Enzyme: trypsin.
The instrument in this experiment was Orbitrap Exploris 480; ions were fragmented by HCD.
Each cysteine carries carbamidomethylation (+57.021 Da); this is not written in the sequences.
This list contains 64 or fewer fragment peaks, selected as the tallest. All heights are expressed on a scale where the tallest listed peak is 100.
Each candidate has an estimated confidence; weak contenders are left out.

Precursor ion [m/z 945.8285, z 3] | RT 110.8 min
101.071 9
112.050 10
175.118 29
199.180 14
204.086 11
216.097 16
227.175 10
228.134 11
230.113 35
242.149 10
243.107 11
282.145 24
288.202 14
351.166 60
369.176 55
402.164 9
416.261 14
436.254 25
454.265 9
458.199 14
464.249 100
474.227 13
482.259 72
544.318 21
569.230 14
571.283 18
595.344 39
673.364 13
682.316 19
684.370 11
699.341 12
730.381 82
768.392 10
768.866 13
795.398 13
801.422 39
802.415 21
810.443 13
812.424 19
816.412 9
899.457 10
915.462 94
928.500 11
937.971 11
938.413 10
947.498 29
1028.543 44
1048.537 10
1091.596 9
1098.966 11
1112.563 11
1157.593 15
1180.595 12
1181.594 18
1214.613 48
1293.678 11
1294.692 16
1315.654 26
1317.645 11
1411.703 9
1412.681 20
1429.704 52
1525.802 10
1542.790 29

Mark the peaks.
  464.249 b5-H2O
  915.462 y8
  730.381 y6
  482.259 b5
  351.166 b4-H2O
  369.176 b4
  1429.704 y13
  1214.613 y11
  1028.543 y9
  801.422 y7
  595.344 b6
  1542.790 y14
  175.118 y1
  1315.654 y12
  282.145 b3
  544.318 y4
  1412.681 y13-NH3
  216.097 internal QS
  1294.692 b12 isotope
  1157.593 y10
  288.202 y2
  416.261 y3
  199.180 internal LL-CO
  458.199 internal QSQN
  673.364 y5
  810.443 b8
  1180.595 b11
  243.107 internal QN
  1112.563 y20-NH3++
  228.134 internal IN
  1293.678 b12
  242.149 internal LQ
  227.175 internal LL
  454.265 a5
  1411.703 y13-H2O
  402.164 internal NTGE
  101.071 immonium Q

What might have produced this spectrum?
{"(pyro)-QVASLLQSQNQIINTGEINAGEQQLR": "99%"}

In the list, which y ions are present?
y1, y2, y3, y4, y5, y6, y7, y8, y9, y10, y11, y12, y13 and y14.